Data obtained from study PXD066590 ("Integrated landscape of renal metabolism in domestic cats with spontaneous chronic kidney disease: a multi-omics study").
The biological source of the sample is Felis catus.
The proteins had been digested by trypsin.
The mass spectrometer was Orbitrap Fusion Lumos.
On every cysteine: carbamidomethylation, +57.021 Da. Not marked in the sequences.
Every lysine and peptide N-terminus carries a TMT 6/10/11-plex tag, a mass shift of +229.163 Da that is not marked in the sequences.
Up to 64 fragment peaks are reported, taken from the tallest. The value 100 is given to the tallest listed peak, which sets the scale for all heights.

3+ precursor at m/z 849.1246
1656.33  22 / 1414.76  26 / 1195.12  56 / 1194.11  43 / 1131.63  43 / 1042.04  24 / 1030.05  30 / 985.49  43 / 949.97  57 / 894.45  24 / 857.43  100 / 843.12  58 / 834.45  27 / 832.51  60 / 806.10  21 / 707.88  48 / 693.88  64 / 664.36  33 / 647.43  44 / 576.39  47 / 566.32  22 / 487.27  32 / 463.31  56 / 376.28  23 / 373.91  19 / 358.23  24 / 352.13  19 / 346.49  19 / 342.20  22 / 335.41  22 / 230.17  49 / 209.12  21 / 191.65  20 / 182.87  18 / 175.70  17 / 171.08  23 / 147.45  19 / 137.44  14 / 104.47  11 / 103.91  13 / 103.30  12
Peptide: QEVRPSVTNSSPSDGQALSK [90%]
Modified residues: only the fixed ones
Molecular formula: C101[13C]8H183N29[15N]2O38
Monoisotopic mass: 2544.3549 Da
Precursor mass error: -1.2 ppm
Cleavages seen: 9 of 19
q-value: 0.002
Termini: one end was not made by the enzyme
Explained peaks: {"230.17": "whole tag", "358.23": "b1", "376.28": "y1", "463.31": "y2", "487.27": "b2", "566.32": "y9++", "576.39": "y3", "647.43": "y4", "664.36": "b10++", "707.88": "b11++", "832.51": "y6", "843.12": "prec-H2O+++", "857.43": "b14++", "949.97": "b16++", "985.49": "b17++", "1030.05": "y18++", "1042.04": "b18++", "1131.63": "y9", "1414.76": "b11"}